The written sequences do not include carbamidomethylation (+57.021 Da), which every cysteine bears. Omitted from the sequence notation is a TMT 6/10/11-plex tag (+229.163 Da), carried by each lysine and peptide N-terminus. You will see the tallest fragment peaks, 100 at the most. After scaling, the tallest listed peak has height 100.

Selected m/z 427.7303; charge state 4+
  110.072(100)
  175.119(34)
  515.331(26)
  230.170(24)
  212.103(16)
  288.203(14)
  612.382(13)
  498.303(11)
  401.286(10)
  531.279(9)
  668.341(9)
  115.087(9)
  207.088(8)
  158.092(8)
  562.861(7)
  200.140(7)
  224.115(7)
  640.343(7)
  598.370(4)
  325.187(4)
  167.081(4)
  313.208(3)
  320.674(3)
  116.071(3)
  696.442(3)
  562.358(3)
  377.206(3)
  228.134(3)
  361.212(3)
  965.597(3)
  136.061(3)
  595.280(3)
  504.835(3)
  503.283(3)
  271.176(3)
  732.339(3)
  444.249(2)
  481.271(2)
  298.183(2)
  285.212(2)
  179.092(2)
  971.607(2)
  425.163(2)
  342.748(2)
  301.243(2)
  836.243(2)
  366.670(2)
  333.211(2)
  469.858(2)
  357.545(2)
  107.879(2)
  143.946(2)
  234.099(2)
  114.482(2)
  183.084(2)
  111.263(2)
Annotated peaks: 175.119 -> y1 +R, 288.203 -> y2 +I, 401.286 -> y3 +I, 515.331 -> y4 +N, 612.382 -> y5 +P, 361.212 -> b1 +M, 595.280 -> b3 +M[+15.9949]S, 732.339 -> b4 +H, 366.670 -> b4^2, 158.092 -> y1-17, 271.176 -> y2-17, 498.303 -> y4-17, 298.183 -> y5-17^2, 444.249 -> b2-64, 531.279 -> b3-64, 668.341 -> b4-64, 333.211 -> a1, 200.140 -> internal LN-28, 212.103 -> internal PN, 228.134 -> internal LN, 325.187 -> internal PNI, 110.072 -> imm(H), 230.170 -> cleaved tag
Peptide: MM[+15.9949]SHLNHPNIIR
Assignment confidence: 0.50
Runners-up: M[+15.9949]MSHLNHPNIIR (0.45)
Localization is not certain.
Species: Homo sapiens
Measured neutral mass: 1706.892 Da

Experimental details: The origin of the sample is Homo sapiens. Recorded for this sample: material: lysate mix of HEK293, K-562, HepG2 cells and placenta; method: kinobeads pull-down, TMT labelled. Protease for the digest: trypsin.